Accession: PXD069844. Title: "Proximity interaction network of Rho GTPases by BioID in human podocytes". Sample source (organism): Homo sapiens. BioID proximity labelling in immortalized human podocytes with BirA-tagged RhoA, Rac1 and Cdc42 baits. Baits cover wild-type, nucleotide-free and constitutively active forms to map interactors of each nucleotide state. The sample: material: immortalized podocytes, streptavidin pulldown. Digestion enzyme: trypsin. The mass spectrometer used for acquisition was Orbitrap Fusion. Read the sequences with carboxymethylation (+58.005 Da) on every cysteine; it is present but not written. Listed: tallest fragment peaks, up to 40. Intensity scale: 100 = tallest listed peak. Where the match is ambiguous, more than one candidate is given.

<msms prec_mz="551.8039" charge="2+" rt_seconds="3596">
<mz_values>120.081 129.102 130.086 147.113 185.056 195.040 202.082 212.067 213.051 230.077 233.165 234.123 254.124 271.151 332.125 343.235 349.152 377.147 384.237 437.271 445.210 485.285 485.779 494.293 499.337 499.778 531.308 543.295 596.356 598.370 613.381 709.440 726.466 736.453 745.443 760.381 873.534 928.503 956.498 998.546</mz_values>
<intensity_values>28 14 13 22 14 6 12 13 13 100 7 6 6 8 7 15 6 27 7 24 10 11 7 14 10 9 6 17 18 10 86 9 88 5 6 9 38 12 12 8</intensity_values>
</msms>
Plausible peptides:
* DNFINRPVK (confidence 0.99)
Mods: none
Calculated mass: 1101.5931 Da
Cleavages seen: 7 of 8
Protein match: Bifunctional ligase/repressor BirA (birA, P06709)
Location: 269-277
Protein's organism: Escherichia coli
Neutral mass: 1101.593 Da
Cleavage: one end was not made by the enzyme
Fragment annotation: 120.08: imm. F | 129.10: y1-18 | 130.09: y1-17 | 147.11: y1 | 202.08: a2 | 212.07: b2-18 | 213.05: b2-17 | 230.08: b2 | 271.15: int NR | 343.24: y3 | 349.15: a3 | 377.15: b3 | 384.24: int INR | 437.27: y7^2 | 485.78: y8-17^2 | 494.29: y8^2 | 499.34: y4 | 531.31: int FINR | 543.30: p-17^2 | 596.36: y5-17 | 613.38: y5 | 709.44: y6-17 | 726.47: y6 | 760.38: b6 | 873.53: y7 | 928.50: a8 | 956.50: b8